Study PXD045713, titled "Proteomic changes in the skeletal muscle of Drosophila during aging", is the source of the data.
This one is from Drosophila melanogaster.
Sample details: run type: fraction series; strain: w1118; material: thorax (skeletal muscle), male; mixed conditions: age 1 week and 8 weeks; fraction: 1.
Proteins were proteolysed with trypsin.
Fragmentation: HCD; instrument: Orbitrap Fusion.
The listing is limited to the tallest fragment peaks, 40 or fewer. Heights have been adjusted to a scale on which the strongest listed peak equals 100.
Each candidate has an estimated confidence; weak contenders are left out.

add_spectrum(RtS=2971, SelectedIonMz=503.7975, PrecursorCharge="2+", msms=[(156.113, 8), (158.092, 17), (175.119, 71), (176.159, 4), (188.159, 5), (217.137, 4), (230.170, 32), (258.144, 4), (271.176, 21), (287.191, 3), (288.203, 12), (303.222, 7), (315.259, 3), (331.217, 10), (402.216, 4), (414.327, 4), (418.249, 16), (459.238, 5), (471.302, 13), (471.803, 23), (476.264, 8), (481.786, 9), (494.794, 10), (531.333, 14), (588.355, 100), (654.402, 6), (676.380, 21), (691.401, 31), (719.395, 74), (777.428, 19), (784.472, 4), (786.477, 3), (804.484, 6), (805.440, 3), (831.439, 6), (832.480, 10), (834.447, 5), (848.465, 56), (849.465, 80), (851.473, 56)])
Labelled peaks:
175.119 → y1
288.203 → y2
476.264 → y4
676.380 → y6
331.217 → b1
418.249 → b2
531.333 → b3
588.355 → b4
719.395 → b5
832.480 → b6
158.092 → y1-NH3
271.176 → y2-NH3
402.216 → y3-NH3
459.238 → y4-NH3
303.222 → a1
691.401 → a5
804.484 → a6
494.794 → precursor-H2O^2+
258.144 → SLG internal
230.170 → cleaved tag
First choice: [TMT6plex]-TSLGMLR
Chance of being right: 0.99
Mods: a TMT 6/10/11-plex tag on the N-terminus | Error: -3.9 ppm | Bonds covered: 6 of 6 | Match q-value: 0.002 | Taxon: Drosophila melanogaster